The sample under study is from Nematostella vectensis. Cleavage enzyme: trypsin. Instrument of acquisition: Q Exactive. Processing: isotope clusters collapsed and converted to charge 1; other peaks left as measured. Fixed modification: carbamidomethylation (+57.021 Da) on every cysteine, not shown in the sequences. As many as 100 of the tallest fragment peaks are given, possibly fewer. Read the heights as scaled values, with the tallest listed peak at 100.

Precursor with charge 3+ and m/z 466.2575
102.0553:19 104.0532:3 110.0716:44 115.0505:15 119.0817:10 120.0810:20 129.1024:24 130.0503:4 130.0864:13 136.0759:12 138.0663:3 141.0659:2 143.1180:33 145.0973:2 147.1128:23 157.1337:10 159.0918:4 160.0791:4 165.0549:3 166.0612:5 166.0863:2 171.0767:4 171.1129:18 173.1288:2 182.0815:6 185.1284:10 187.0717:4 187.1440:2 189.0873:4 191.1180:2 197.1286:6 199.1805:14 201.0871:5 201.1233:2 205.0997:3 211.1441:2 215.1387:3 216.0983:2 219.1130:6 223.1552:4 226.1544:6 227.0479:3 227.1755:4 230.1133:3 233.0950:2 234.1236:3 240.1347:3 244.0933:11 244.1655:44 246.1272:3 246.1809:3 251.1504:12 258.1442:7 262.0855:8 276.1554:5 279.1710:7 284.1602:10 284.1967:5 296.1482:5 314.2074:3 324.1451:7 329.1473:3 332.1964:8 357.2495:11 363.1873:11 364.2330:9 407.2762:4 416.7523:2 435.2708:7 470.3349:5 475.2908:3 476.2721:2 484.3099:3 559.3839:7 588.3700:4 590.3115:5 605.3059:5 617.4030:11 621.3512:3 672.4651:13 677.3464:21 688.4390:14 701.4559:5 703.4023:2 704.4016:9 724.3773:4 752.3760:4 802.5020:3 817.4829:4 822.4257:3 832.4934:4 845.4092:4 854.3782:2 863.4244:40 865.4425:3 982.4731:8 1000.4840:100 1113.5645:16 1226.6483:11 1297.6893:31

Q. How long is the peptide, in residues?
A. A total of 12 residues.

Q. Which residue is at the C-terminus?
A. Residue: lysine (K).

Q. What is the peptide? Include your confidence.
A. VALIHWSNLSEK, probability 99%

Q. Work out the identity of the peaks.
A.
- 147.1128: y1
- 276.1554: y2
- 363.1873: y3
- 476.2721: y4
- 590.3115: y5
- 677.3464: y6
- 863.4244: y7
- 1000.4840: y8
- 1113.5645: y9
- 1226.6483: y10
- 1297.6893: y11
- 171.1129: b2
- 284.1967: b3
- 129.1024: y1-H2O
- 130.0864: y1-NH3
- 258.1442: y2-H2O
- 845.4092: y7-H2O
- 982.4731: y8-H2O
- 143.1180: a2
- 157.1337: AL-CO internal
- 173.1288: LS-CO internal
- 185.1284: AL internal
- 199.1805: LI-CO internal
- 201.1233: LS internal
- 223.1552: IH-CO internal
- 227.1755: LI internal
- 251.1504: IH internal
- 296.1482: HW-CO internal
- 324.1451: HW internal
- 364.2330: LIH internal
- 435.2708: ALIH internal
- 102.0553: immonium E
- 110.0716: immonium H
- 159.0918: immonium W

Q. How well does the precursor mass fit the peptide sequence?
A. Theoretical m/z = 466.2576, thus error = -0.3 ppm.

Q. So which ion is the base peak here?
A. The peak at m/z 1000.4840 is assigned to y8, which represents the last 8 residues (HWSNLSEK), charge 1+.